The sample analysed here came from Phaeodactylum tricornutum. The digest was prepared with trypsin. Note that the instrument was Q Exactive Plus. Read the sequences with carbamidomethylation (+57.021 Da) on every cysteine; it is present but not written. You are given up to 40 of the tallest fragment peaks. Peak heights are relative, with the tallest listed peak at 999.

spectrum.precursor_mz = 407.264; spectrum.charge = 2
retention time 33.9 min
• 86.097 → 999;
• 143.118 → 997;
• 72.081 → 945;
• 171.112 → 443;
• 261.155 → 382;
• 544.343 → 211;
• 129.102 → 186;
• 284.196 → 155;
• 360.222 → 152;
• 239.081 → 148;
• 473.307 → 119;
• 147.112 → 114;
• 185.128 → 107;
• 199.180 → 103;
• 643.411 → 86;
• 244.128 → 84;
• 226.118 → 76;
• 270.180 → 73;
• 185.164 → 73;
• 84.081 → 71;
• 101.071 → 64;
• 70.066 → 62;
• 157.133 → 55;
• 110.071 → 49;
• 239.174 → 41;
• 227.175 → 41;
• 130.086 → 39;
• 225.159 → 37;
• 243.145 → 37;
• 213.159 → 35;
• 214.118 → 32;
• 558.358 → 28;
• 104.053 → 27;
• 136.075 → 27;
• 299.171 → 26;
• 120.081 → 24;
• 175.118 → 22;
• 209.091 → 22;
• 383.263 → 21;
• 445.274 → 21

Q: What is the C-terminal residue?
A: The residue is lysine (K).

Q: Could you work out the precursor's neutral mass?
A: Result 812.513 Da; calc: (m/z − 1.00728) × 2.

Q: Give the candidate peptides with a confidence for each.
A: GLVALVNK, high

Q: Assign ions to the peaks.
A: y1 147.112, y2 261.155, y3 360.222, y4 473.307, y5 544.343, y6 643.411, b2 171.112, b3 270.180, y1-18 129.102, y1-17 130.086, y2-18 243.145, y2-17 244.128, a2 143.118, AL-28 internal 157.133, AL internal 185.128, LV-28 internal 185.164, LV internal 213.159, VN internal 214.118, LVA internal 284.196, VALV internal 383.263, imm(V) 72.081, imm(K-17) 84.081, imm(L/I) 86.097